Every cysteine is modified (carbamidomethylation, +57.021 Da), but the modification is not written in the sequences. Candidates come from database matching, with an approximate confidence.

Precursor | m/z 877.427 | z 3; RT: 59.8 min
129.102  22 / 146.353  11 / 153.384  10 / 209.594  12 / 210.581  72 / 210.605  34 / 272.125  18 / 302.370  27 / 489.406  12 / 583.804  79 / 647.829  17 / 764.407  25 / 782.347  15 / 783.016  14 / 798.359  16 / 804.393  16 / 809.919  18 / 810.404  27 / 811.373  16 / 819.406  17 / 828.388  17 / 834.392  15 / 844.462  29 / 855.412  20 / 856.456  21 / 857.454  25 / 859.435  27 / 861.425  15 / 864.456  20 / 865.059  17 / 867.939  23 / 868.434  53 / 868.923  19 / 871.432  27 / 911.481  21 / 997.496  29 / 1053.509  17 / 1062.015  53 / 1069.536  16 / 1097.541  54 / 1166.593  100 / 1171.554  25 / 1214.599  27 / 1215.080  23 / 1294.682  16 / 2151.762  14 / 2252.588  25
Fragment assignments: y7 at 764.407, y8 +F at 911.481, y10 +SA at 1069.536, y11 +P at 1166.593, y11 2+ at 583.804, y12 +Q at 1294.682, y12 2+ at 647.829, y15 2+ +PVQ at 809.919, y18 2+ +SCK at 997.496, y19 2+ +E at 1062.015, y20 2+ +A at 1097.541, y22 2+ +SF at 1214.599, y19-NH3 2+ at 1053.509, b3-H2O at 272.125, parent-H2O 3+ at 871.432
Best match: TTSFAESCKPVQQPSAFGSMKVSR - 0.90
Chemical formula: C112H180N32O37S2
Calculated mass: 2629.2629 Da
Cleavages seen: 10 of 23
Protein: Glycogen synthase kinase-3 beta (GSK3B, P49841)
Taxon: Homo sapiens
Precursor neutral mass: 2629.259 Da
Order not shown by the fragments: S3-F4, S7-K9, P10-Q12, S15-A16, G18-R24

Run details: The sample comes from Homo sapiens. Sample details: material: cultured breast cancer cells. Digestion protease: trypsin. These are HCD spectra.